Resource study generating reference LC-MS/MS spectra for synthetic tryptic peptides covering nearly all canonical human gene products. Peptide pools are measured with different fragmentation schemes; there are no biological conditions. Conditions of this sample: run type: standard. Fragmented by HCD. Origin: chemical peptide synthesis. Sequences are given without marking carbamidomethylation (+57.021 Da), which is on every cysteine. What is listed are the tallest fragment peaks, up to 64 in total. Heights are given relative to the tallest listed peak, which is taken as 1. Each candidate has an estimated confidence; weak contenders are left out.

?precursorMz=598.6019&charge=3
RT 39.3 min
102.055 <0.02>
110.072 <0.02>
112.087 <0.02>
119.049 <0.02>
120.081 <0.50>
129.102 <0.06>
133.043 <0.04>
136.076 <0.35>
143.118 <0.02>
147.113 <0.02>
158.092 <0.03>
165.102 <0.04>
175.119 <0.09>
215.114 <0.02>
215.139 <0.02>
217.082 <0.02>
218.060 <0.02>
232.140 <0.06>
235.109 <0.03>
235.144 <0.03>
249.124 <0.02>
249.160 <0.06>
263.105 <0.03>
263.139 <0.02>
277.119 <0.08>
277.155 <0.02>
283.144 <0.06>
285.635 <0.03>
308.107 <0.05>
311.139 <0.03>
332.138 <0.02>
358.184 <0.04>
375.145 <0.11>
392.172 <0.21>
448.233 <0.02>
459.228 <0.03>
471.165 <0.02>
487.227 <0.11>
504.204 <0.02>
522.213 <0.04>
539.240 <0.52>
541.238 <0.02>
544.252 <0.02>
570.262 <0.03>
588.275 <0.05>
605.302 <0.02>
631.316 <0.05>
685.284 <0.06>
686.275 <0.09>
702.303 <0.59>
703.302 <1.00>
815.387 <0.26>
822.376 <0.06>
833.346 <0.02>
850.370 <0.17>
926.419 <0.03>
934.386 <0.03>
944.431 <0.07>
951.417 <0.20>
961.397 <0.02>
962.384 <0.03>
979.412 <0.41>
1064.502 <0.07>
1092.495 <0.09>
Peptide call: RSNETDFELYFCGR, firm, 99%
PTMs: only the fixed ones
Matched intensity: 93%
Precursor neutral mass: 1792.784 Da
Residues whose order the peaks leave open: R1-N3
Identified fragments:
102.055 imm. E
112.087 imm. R-NH3
120.081 imm. F
133.043 imm. C(cam)
136.076 imm. Y
158.092 y(1)-NH3
175.119 y(1)
215.114 y(2)-NH3
217.082 internal TD
218.060 internal CG
232.140 y(2)
235.109 b(4)-H2O^2
249.124 internal FE-CO
249.160 internal LY-CO
263.105 internal DF
277.119 internal FE
277.155 internal LY
283.144 internal YF-CO
285.635 b(5)-H2O^2
308.107 internal FC
311.139 internal YF
358.184 b(3)
375.145 y(3)-NH3
392.172 y(3)
459.228 a(4)
487.227 b(4)
522.213 y(4)-NH3
539.240 y(4)
570.262 b(5)-H2O
588.275 b(5)
685.284 b(6)-H2O
686.275 b(6)-NH3
702.303 y(5)
703.302 b(6)
815.387 y(6)
822.376 a(7)
833.346 b(7)-NH3
850.370 b(7)
926.419 y(7)-H2O
944.431 y(7)
951.417 a(8)
961.397 b(8)-H2O
962.384 b(8)-NH3
979.412 b(8)
1064.502 a(9)
1092.495 b(9)